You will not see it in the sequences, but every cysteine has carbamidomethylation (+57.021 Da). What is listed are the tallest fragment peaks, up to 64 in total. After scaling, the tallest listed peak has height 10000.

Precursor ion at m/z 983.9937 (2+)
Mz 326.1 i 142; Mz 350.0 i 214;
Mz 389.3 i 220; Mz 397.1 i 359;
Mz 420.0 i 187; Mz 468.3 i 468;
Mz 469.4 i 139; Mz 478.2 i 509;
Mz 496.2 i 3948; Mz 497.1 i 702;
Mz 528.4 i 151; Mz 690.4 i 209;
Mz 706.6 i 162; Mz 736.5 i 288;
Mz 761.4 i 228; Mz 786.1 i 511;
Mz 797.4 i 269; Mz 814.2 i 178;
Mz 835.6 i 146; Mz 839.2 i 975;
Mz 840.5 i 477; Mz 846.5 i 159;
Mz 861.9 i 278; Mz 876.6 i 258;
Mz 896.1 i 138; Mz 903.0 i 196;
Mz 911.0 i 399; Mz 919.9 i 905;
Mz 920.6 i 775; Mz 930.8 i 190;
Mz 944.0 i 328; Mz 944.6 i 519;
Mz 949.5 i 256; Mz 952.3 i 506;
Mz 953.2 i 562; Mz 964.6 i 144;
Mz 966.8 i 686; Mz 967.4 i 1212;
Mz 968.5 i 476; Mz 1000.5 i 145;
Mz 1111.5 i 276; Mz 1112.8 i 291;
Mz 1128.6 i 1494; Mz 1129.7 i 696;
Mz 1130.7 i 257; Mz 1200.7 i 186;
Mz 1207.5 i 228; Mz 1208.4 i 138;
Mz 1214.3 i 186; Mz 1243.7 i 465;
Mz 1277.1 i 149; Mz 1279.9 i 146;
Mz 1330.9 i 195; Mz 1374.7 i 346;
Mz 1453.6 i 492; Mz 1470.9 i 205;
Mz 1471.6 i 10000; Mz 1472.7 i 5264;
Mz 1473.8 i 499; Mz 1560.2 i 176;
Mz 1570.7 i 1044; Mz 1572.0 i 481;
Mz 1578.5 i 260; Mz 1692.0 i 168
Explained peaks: 389.3 = y_3+; 397.1 = b_4+; 468.3 = a_5+; 478.2 = b_5-H2O+; 496.2 = b_5+; 497.1 = b_5+ M+1; 690.4 = y_6+; 736.5 = y_14++; 761.4 = y_7+; 786.1 = y_15++; 839.2 = b_8+; 919.9 = y_17++; 949.5 = b_9-H2O+; 967.4 = b_9+; 968.5 = b_9+ M+1; 1111.5 = y_11-NH3+; 1128.6 = y_11+; 1129.7 = y_11+ M+1; 1243.7 = y_12+; 1374.7 = y_13+; 1471.6 = y_14+; 1472.7 = y_14+ M+1; 1570.7 = y_15+
Interpretation: AGHMVPMDQPAAASTIIEK (firm, 99%)
Modifications: none; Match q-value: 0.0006

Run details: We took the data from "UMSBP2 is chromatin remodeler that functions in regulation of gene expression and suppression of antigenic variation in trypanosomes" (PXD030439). Organism of origin: Trypanosoma brucei. Cell lysate passed over TbUMSBP2 affinity column; high-salt eluates separated by SDS-PAGE, bands excised and trypsin-digested; peptides analysed by LC-MS/MS on LTQ Orbitrap. Experimental condition: material: cell lysate; treatment: affinity pull-down with TbUMSBP2 bait; extract: high-salt eluate, SDS-PAGE gel band, tryptic digest. Digestion of the proteins employed trypsin. Precursors were fragmented using CID; instrument: LTQ Orbitrap. Fragment tolerance: 0.5 m/z.